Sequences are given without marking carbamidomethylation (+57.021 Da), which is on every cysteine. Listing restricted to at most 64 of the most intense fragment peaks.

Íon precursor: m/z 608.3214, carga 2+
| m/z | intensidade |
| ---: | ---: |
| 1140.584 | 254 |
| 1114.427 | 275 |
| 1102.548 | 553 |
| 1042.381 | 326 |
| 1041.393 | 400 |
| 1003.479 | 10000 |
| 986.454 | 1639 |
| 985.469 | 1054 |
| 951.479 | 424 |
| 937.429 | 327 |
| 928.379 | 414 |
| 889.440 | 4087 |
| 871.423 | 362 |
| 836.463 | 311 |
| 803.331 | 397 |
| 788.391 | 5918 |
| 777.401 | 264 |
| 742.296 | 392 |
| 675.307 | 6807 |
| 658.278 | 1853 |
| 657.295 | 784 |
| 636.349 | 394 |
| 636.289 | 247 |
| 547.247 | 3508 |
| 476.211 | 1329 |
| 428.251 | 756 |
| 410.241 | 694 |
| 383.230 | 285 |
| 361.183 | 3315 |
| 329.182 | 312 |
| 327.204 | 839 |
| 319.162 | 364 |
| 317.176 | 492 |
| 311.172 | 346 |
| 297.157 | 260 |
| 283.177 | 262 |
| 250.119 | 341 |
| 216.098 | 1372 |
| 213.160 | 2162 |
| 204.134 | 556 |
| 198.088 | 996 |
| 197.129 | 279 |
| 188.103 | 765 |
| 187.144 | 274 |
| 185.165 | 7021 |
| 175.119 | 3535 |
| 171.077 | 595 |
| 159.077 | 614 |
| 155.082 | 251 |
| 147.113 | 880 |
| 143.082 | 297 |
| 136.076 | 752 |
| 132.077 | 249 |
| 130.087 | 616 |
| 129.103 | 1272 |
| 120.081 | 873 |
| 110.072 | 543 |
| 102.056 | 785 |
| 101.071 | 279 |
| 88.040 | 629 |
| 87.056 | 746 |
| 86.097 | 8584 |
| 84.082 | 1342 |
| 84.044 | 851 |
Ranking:
1) LVNTLQADADR	99%
Modified residues: none
Neutral mass: 1214.628 Da
Labelled peaks:
84.044  Imm-Q-NH3
86.097  Imm-L/I
87.056  Imm-N
88.040  Imm-D
101.071  Imm-Q
175.119  y1
185.165  a2
188.103  internal-NT-CO
198.088  internal-NT-H2O
213.160  b2
216.098  internal-NT
311.172  internal-NTL-H2O
327.204  b3
329.182  internal-NTL
361.183  y3
410.241  b4-H2O
428.251  b4
476.211  y4
547.247  y5
657.295  y6-H2O
658.278  y6-NH3
675.307  y6
788.391  y7
871.423  y8-H2O
889.440  y8
985.469  y9-H2O
986.454  y9-NH3
1003.479  y9
1102.548  y10

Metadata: Source species: Schistosoma mansoni. Experimental condition: material: esophageal fragment; time: adult, 45 days after mouse infection. Protein cleavage by trypsin.